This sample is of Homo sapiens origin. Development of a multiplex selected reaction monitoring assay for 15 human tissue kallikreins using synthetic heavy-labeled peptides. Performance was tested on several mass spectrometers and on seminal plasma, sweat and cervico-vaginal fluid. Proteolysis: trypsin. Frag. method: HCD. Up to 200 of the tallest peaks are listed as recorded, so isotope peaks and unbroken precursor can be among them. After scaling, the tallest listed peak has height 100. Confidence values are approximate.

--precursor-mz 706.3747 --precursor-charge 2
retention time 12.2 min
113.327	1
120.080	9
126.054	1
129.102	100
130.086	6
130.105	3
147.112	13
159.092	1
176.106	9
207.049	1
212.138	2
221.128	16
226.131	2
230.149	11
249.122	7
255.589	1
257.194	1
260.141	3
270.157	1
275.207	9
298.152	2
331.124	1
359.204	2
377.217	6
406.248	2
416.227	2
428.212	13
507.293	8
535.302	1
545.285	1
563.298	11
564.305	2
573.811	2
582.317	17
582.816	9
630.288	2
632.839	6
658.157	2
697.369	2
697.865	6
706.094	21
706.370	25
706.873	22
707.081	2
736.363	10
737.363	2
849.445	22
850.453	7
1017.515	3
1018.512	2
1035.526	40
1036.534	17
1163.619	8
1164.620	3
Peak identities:
* 147.112 = y1 +K
* 275.207 = y2 +K
* 406.248 = y3 +M
* 507.293 = y4 +T
* 736.363 = y6 +ND
* 849.445 = y7 +I
* 1035.526 = y8 +W
* 1163.619 = y9 +K
* 582.317 = y9(2+)
* 632.839 = y10(2+) +T
* 249.122 = b2 +FT
* 377.217 = b3 +K
* 563.298 = b4 +W
* 129.102 = y1-18
* 130.086 = y1-17
* 257.194 = y2-18
* 416.227 = y7-18(2+)
* 1017.515 = y8-18
* 359.204 = b3-18
* 545.285 = b4-18
* 221.128 = a2
* 535.302 = a4
* 697.369 = prec-18(2+)
* 697.865 = prec-17(2+)
* 706.370 = prec(2+)
* 212.138 = internal TK-18
* 230.149 = internal TK
* 260.141 = internal MK
* 331.124 = internal NDT
* 120.080 = imm F
* 159.092 = imm W
* 130.105 = y1-18+i
* 564.305 = b4+i
* 582.816 = y9(2+)+i
* 706.873 = prec(2+)+i
* 737.363 = y6+i
* 850.453 = y7+i
* 1018.512 = y8-18+i
* 1036.534 = y8+i
* 1164.620 = y9+i
Hits:
  FTKWINDTMKK | 0.99
PTMs: none | Chemical formula: C65H102N16O17S | Explained intensity: 88% | Bond coverage: 9 of 10 | Protein match: Kallikrein-7 (KLK7, P49862) | Protein positions: 241-251 | Organism: Homo sapiens | Observed mass: 1410.735 Da | Stretches of unproven order: N6-D7